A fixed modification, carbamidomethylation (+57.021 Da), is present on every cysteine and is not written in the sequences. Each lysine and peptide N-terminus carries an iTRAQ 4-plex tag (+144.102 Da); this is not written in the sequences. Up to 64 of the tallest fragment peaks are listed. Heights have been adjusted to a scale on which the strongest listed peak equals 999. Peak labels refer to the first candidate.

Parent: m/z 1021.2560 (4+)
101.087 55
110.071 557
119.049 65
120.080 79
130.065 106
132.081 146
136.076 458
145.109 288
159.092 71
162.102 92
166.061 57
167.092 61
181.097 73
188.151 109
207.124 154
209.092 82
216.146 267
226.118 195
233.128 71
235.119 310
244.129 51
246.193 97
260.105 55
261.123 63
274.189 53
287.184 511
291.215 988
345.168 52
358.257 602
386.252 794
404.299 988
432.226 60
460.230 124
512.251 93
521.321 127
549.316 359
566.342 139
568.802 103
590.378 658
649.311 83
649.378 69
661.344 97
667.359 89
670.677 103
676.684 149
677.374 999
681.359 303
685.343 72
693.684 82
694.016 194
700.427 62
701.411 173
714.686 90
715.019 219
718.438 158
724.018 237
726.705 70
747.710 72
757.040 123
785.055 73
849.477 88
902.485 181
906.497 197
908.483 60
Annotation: 291.215: y1 +K, 404.299: y2 +L, 590.378: y3 +W, 718.438: y4 +Q, 849.477: y5 +M, 906.497: y6 +G, 216.146: b1 +A, 287.184: b2 +A, 386.252: b3 +V, 549.316: b4 +Y, 677.374: b5 +Q, 902.485: b7 +PQ, 568.802: b9(2+) +PH, 681.359: b11(2+) +PQ, 670.677: b17(3+), 724.018: b18(3+) +C, 757.040: b19(3+) +V, 274.189: y1-17, 700.427: y4-18, 701.411: y4-17, 188.151: a1, 358.257: a3, 521.321: a4, 649.378: a5, 207.124: int(PH-28), 226.118: int(QP), 233.128: int(PY-28), 235.119: int(PH), 244.129: int(SGV), 260.105: int(CV), 261.123: int(PY), 460.230: int(PQPH), 512.251: int(PPPYG), 649.311: int(PPPYGH), 685.343: int(PQPHPQ), 110.071: imm H, 136.076: imm Y, 159.092: imm W, 145.109: intact tag
Candidates, best first:
#1 AAVYQPQPHPQPPPYGHCVTDSGVVYSVGMQWLK (near certain, 99%)
Mods: only the fixed ones | Chemical formula: C181[13C]6H277N47[15N]2O50S2 | Calculated monoisotopic mass: 4081.0222 Da | Error: -6.7 ppm | Intensity explained: 82% | Backbone bonds with an ion: 17 of 33 | Protein match: Fibronectin (FN1, P02751) | Protein positions: 291-324 | Protein's organism: Homo sapiens | Order taken from the database: P6-Q7, P8-H9, P10-Q11, P12-H17, T20-V28

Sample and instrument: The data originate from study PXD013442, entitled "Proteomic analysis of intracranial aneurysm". Organism of origin: Homo sapiens. Recorded for this sample: material: brain vessel tissue; groups in itraq mix: control and three intracranial aneurysm subgroups (pooled). The digesting enzyme was trypsin. Measured on LTQ Orbitrap (HCD).